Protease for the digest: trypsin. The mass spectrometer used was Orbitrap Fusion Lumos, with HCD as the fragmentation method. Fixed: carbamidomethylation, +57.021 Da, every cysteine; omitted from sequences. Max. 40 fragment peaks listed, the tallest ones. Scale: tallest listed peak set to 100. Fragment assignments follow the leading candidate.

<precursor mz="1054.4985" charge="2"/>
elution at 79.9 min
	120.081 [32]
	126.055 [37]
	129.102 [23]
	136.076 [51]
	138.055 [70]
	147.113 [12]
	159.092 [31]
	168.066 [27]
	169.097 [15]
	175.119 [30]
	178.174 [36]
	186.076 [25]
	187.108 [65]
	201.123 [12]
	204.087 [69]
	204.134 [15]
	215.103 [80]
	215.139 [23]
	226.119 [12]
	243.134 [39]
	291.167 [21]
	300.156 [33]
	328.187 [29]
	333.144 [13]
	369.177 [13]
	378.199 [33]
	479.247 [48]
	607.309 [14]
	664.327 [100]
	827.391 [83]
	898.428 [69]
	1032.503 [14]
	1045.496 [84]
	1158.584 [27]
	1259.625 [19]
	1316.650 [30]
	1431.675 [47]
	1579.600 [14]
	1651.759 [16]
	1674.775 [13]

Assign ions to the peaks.
147.113 = y1 | 204.134 = y2 | 291.167 = y3 | 378.199 = y4 | 479.247 = y5 | 607.309 = y6 | 664.327 = y7 | 827.391 = y8 | 898.428 = y9 | 1045.496 = y10 | 1158.584 = y11 | 1259.625 = y12 | 1316.650 = y13 | 1431.675 = y14 | 1651.759 = y16 | 215.103 = b2 | 328.187 = b3 | 129.102 = y1-H2O | 187.108 = a2 | 215.139 = int TI | 243.134 = int LE | 300.156 = int LEG | 120.081 = immonium F | 136.076 = immonium Y

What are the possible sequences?
DVLEGYN[+0.9840]GTIFAYGQTSSGK
Posterior probability: 99%

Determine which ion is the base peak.
The peak at m/z 664.327 comes from y7, that is, the last 7 residues (GQTSSGK), charge 1+.